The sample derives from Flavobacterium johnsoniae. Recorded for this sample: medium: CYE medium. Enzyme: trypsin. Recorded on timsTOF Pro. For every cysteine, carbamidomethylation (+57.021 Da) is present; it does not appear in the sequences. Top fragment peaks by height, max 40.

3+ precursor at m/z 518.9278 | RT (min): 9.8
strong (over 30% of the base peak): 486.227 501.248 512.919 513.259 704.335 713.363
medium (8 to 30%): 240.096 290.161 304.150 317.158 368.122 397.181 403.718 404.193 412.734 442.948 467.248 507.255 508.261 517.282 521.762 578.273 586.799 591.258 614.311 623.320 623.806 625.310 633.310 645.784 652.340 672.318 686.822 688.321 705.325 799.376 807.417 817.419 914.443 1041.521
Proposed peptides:
1) EKQQHSIFASHDK: fairly confident
Modified residues: none
Calculated mass: 1553.7587 Da
Explained intensity: 31%
Cleavages seen: 4 of 12
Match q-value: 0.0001
Ions assigned: b5-18(2+) at 317.158 | y4 at 486.227 | precursor-18(3+) at 512.919 | b5-18 at 633.310 | y6 at 704.335 | y12(2+) at 713.363 | y7 at 817.419